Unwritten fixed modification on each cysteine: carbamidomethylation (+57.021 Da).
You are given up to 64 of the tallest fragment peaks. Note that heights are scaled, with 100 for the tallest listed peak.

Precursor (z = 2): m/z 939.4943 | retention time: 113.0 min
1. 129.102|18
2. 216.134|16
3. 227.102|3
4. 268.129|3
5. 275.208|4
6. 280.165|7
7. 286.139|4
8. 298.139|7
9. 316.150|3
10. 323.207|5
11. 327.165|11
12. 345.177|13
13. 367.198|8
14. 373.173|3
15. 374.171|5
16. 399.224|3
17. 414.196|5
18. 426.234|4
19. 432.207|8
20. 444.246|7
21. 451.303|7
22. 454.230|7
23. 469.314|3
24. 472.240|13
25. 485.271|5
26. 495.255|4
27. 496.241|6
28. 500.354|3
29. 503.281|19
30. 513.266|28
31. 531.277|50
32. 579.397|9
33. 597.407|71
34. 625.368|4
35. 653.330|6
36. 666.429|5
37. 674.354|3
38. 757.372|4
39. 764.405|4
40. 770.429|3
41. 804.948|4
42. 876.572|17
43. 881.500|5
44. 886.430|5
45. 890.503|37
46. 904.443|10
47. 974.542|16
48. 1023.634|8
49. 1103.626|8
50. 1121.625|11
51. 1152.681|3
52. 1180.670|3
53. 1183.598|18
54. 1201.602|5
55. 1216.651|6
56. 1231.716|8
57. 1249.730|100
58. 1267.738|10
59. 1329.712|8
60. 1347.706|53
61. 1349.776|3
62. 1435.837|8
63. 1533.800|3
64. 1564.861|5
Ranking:
1. ELTSICSIPIS(ph)KPKPK (confidence 75%)
Peak annotations: 469.314 y4, 597.407 y5, 764.405 y6, 974.542 y8, 904.443 b8, 129.102 y1-H2O, 451.303 y4-H2O, 666.429 y6-H3PO4, 876.572 y8-H3PO4, 886.430 b8-H2O, 1183.598 b11-H3PO4, 890.503 precursor-H3PO4(2+), 323.207 internal-PKP

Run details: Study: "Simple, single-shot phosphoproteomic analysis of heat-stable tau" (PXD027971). Species in the dataset: Macaca mulatta and Rattus norvegicus. Recorded for this sample: material: dorsolateral prefrontal cortex; time: 28.6 years of age; age group: aged; extract: heat-stable fraction, TiO2 phosphopeptide enrichment. Protease: trypsin. Spectra were acquired on Q Exactive.